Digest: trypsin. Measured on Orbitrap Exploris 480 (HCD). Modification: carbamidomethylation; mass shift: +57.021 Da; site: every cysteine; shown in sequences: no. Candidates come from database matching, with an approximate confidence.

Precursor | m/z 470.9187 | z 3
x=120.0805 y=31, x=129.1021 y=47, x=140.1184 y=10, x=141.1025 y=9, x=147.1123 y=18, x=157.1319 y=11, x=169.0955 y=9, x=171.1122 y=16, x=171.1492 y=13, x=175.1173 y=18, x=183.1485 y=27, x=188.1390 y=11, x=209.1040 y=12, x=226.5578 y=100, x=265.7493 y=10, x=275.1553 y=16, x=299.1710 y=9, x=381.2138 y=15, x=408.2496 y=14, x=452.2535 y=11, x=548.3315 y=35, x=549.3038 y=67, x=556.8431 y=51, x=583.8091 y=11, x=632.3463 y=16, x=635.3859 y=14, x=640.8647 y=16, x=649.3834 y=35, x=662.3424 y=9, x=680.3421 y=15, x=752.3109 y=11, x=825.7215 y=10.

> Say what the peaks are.
ion	m/z
immonium F	120.0805
y1-H2O	129.1021
y1	147.1123
y5++	275.1553
y3	381.2138
y4	452.2535
y5	549.3038
b6	632.3463
y6-H2O	662.3424
y6	680.3421

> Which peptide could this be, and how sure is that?
1. FKLGEGVMPASFK | 0.99

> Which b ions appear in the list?
b6.